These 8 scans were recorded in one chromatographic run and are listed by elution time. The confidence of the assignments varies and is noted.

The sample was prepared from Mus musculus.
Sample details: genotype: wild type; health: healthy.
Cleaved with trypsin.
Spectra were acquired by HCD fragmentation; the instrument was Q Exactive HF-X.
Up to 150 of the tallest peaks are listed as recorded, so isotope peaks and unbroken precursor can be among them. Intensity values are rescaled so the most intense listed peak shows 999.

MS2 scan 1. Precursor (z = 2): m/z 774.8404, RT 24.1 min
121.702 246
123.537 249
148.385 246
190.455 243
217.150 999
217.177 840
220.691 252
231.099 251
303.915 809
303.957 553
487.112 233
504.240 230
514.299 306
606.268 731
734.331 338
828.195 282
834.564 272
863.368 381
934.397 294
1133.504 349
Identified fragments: 606.268 y5, 734.331 y6, 863.368 y7, 934.397 y8, 1133.504 y10, 231.099 b2
Peptide call: TEGQAQAEQPSC[Carbamidomethyl]SR
Match probability: 90%
PTMs: carbamidomethylation on C12
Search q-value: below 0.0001
Observed mass: 1547.666 Da

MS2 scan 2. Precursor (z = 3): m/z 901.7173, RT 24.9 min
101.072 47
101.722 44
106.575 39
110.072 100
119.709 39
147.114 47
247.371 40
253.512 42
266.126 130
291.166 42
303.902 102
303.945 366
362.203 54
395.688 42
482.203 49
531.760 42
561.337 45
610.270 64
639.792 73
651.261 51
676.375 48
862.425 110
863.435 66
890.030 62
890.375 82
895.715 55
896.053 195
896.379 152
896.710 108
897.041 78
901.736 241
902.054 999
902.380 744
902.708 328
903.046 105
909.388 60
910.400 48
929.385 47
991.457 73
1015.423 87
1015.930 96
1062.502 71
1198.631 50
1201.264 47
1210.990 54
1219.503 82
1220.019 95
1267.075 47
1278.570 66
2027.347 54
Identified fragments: 147.114 y1, 291.166 y3, 362.203 y4, 561.337 y6, 676.375 y7, 862.425 y9, 991.457 y10, 1062.502 y11, 531.760 y11^2, 1278.570 y13, 639.792 y13^2, 1219.503 y24^2, 266.126 b2, 482.203 b4, 610.270 b5, 909.388 b8, 1210.990 y24-NH3^2, 895.715 precursor-H2O^3, 896.053 precursor-NH3^3, 101.072 Imm-Q, 110.072 Imm-H, 863.435 y9 iso1
Peptide call: HQSEQGNQGQESDSEAEGEDKAAGSK
Match probability: 99%
PTMs: none
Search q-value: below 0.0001
Observed mass: 2702.130 Da

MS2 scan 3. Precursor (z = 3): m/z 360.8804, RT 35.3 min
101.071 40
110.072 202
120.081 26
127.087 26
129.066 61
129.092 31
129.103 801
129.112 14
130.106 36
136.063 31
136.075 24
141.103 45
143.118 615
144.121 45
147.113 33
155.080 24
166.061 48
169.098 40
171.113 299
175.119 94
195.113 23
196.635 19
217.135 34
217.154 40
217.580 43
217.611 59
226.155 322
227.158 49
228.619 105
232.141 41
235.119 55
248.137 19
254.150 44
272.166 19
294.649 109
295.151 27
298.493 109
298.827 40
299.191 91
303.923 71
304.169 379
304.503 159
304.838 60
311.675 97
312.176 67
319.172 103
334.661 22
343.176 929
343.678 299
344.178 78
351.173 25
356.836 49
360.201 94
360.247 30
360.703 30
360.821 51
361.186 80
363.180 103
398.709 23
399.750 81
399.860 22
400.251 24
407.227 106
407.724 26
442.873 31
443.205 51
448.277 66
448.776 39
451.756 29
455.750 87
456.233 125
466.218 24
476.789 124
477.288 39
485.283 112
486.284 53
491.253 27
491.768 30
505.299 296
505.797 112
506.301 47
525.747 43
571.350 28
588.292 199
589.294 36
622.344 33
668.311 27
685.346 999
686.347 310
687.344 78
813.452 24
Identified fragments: 175.119 y1, 399.750 y7^2, 448.277 y8^2, 476.789 y9^2, 505.299 y10^2, 129.066 b2, 304.169 b7^2, 101.071 a2, 400.251 y7^2 iso1, 448.776 y8^2 iso1, 477.288 y9^2 iso1, 505.797 y10^2 iso1, 506.301 y10^2 iso2
Peptide call: AGGPARPVSLR
Match probability: 90%
PTMs: none
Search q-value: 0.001
Observed mass: 1079.619 Da

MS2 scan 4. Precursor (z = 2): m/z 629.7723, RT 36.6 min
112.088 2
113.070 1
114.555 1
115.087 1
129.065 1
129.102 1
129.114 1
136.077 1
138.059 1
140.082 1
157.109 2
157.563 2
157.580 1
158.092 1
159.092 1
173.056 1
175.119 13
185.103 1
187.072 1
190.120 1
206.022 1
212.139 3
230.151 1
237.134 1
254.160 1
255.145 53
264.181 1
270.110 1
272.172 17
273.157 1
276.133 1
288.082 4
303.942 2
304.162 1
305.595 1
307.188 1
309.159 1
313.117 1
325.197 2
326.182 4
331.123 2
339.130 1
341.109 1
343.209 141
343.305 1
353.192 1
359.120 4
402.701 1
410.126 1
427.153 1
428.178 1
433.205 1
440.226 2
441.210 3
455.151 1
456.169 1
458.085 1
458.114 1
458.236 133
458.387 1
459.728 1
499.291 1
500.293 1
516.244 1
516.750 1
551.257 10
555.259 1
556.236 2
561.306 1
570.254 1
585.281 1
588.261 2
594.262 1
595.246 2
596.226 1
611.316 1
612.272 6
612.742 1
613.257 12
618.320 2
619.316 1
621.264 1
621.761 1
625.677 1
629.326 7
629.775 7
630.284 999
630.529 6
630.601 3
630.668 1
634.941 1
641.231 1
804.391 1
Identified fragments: 175.119 y1, 304.162 y2, 433.205 y3, 561.306 y4, 618.320 y5, 804.391 y6, 402.701 y6^2, 459.728 y7^2, 516.750 y8^2, 341.109 b3, 455.151 b4, 641.231 b5, 157.109 y1-H2O, 158.092 y1-NH3, 313.117 a3, 621.264 precursor-NH3^2, 629.775 precursor^2, 112.088 Imm-R-NH3, 129.114 Imm-R, 159.092 Imm-W, 621.761 precursor-NH3^2 iso1
Peptide call: [Gln->pyro-Glu]-QDNNWGKEER
Match probability: 60%
Observed mass: 1257.530 Da

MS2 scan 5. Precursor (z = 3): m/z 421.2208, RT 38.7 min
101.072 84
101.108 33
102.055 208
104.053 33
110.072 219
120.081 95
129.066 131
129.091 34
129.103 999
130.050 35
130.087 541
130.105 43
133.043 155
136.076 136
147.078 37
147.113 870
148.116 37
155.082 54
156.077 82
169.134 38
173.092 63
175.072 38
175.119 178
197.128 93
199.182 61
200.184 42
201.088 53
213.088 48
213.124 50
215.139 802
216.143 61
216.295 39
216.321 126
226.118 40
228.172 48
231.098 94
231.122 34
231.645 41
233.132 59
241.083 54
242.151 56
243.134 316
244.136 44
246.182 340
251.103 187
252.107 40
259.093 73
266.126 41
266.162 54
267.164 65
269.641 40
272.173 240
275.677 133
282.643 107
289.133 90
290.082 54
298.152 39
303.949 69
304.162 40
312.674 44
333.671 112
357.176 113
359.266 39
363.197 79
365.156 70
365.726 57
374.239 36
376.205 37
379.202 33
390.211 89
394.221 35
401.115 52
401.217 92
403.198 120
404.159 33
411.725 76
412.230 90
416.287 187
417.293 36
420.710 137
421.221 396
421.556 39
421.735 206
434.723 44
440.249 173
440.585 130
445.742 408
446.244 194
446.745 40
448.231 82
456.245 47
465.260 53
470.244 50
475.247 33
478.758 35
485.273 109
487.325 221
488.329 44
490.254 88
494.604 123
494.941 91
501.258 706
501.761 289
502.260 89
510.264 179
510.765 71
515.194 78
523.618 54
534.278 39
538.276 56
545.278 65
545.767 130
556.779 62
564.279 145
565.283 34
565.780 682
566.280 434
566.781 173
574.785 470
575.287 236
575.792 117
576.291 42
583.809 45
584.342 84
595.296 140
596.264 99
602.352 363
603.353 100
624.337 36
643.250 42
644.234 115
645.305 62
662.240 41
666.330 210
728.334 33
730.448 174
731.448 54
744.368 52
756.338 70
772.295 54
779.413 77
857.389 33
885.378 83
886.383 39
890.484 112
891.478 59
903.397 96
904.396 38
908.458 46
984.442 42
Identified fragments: 147.113 y1, 246.182 y2, 359.266 y3, 416.287 y4, 487.325 y5, 602.352 y6, 730.448 y7, 365.726 y7^2, 890.484 y8, 445.742 y8^2, 510.264 y9^2, 574.785 y10^2, 243.134 b2, 903.397 b8, 129.103 y1-H2O, 130.087 y1-NH3, 228.172 y2-H2O, 584.342 y6-H2O, 501.258 y9-H2O^2, 565.780 y10-H2O^2, 885.378 b8-H2O, 215.139 a2, 421.221 precursor^3, 101.072 internal AG-CO, 129.066 internal AG, 231.098 internal EE-CO, 241.083 internal EE-H2O, 242.151 internal AGL, 259.093 internal EE, 289.133 internal C[Carbamidomethyl]K, 290.082 internal EC[Carbamidomethyl], 357.176 internal DAGL, 404.159 internal C[Carbamidomethyl]KD, 101.108 Imm-K, 102.055 Imm-E, 133.043 Imm-C(cam), 130.105 y1-H2O iso1, 148.116 y1 iso1, 216.143 a2 iso1, 244.136 b2 iso1, 417.293 y4 iso1, 421.556 precursor^3 iso1, 446.244 y8^2 iso1, 446.745 y8^2 iso2, 488.329 y5 iso1, 501.761 y9-H2O^2 iso1, 502.260 y9-H2O^2 iso2, 510.765 y9^2 iso1, 566.280 y10-H2O^2 iso1, 566.781 y10-H2O^2 iso2, 575.287 y10^2 iso1, 575.792 y10^2 iso2, 576.291 y10^2 iso3, 603.353 y6 iso1, 731.448 y7 iso1, 886.383 b8-H2O iso1, 904.396 b8 iso1
Peptide call: LEEC[Carbamidomethyl]KDAGLVK
Match probability: 99%
PTMs: carbamidomethylation on C4
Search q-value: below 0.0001
Observed mass: 1260.641 Da
Likely also present: KHQALQAEIAGHEPR (4+), giving 175.119 y1, 266.162 b2, 272.173 y2, 394.221 b3, 401.217 y3, 465.260 b4, 538.276 y4, 595.296 y5, 666.330 y6, 779.413 y7, 908.458 y8

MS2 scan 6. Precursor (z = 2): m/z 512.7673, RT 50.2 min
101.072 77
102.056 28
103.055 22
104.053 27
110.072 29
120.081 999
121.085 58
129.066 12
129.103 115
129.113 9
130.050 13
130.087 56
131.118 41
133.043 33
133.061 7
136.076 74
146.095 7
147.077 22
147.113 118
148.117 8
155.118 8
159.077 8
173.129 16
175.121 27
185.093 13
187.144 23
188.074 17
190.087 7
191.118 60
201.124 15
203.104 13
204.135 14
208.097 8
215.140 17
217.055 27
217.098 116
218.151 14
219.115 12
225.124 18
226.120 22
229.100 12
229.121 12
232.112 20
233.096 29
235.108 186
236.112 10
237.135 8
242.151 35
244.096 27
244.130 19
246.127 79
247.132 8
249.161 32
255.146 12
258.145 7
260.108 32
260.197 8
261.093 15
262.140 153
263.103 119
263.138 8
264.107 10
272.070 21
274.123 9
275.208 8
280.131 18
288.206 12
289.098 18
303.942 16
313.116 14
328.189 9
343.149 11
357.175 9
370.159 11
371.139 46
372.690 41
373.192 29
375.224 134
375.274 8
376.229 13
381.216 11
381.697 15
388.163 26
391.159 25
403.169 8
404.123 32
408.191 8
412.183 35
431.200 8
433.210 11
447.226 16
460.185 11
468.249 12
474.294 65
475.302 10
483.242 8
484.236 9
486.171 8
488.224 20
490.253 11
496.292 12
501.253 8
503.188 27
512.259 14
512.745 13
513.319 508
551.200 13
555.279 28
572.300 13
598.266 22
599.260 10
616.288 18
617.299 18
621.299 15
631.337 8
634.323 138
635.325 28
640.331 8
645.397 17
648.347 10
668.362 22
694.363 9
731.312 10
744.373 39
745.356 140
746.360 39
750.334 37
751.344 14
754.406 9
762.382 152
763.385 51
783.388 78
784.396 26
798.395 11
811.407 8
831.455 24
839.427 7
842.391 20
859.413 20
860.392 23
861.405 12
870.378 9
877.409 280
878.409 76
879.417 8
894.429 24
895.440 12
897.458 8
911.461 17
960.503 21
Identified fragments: 147.113 y1, 218.151 y2, 381.216 y3, 468.249 y4, 555.279 y5, 668.362 y6, 783.388 y7, 911.461 y8, 242.151 b2, 357.175 b3, 129.103 y1-H2O, 130.087 y1-NH3, 201.124 y2-NH3, 894.429 y8-NH3, 447.226 y8-H2O^2, 225.124 b2-NH3, 101.072 Imm-Q, 136.076 Imm-Y, 148.117 y1 iso1, 784.396 y7 iso1, 895.440 y8-NH3 iso1
Peptide call: LQDISSYAK
Match probability: 90%
PTMs: none
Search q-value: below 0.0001
Observed mass: 1023.520 Da
Likely also present: FDQC[Carbamidomethyl]VLDK (2+), giving 262.140 y2, 263.103 b2, 375.224 y3, 391.159 b3, 474.294 y4, 634.323 y5, 762.382 y6, 877.409 y7

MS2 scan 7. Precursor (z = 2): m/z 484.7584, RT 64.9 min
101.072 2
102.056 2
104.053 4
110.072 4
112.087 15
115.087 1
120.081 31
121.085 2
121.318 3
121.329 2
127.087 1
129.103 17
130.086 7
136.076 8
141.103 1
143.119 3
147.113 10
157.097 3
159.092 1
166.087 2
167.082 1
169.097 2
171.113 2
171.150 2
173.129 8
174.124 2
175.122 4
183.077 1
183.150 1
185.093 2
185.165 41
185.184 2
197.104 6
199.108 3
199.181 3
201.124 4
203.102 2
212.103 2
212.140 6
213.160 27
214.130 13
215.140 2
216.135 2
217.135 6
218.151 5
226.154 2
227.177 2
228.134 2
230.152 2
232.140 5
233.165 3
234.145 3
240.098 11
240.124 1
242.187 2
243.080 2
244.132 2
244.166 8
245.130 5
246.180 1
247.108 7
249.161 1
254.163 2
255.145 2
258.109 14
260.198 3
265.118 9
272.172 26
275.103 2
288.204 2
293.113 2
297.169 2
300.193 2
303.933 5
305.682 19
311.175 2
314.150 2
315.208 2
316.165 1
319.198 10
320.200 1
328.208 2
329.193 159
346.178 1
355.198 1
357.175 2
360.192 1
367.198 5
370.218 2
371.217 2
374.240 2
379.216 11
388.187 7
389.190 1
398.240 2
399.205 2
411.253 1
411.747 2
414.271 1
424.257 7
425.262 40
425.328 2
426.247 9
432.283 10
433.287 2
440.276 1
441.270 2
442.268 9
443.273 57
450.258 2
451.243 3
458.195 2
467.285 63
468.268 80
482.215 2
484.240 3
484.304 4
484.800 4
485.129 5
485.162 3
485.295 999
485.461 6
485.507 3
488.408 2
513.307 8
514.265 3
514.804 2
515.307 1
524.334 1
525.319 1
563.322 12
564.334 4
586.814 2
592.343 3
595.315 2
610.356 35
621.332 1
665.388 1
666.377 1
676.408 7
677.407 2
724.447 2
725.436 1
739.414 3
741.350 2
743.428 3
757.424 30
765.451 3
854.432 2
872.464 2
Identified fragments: 147.113 y1, 218.151 y2, 319.198 y3, 432.283 y4, 563.322 y5, 676.408 y6, 293.113 b2, 129.103 y1-H2O, 130.086 y1-NH3, 201.124 y2-NH3, 414.271 y4-H2O, 275.103 b2-H2O, 388.187 b3-H2O, 102.056 a1, 265.118 a2, 104.053 Imm-M, 136.076 Imm-Y, 320.200 y3 iso1, 389.190 b3-H2O iso1, 433.287 y4 iso1, 677.407 y6 iso1
Peptide call: EYLMITAK
Match probability: 90%
PTMs: none
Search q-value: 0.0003
Observed mass: 967.502 Da

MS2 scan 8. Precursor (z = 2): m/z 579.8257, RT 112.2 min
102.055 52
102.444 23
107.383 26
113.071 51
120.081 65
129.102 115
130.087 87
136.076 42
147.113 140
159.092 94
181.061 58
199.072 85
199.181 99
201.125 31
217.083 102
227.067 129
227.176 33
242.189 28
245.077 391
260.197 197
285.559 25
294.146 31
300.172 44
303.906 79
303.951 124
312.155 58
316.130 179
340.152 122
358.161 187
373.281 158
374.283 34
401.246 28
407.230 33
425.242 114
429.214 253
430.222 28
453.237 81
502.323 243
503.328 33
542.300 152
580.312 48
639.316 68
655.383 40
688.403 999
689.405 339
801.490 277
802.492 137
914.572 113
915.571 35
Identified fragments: 147.113 y1, 260.197 y2, 373.281 y3, 502.323 y4, 688.403 y5, 801.490 y6, 401.246 y6^2, 914.572 y7, 245.077 b2, 358.161 b3, 129.102 y1-H2O, 130.087 y1-NH3, 227.067 b2-H2O, 340.152 b3-H2O, 453.237 b4-H2O, 639.316 b5-H2O, 102.055 a1, 217.083 a2, 199.181 internal LI-CO, 227.176 internal LI, 300.172 internal IW, 316.130 internal WE, 429.214 internal IWE, 542.300 internal LIWE, 159.092 Imm-W, 374.283 y3 iso1, 503.328 y4 iso1, 689.405 y5 iso1, 802.492 y6 iso1, 915.571 y7 iso1
Peptide call: EDLIWEILK
Match probability: 99%
PTMs: none
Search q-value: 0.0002
Observed mass: 1157.637 Da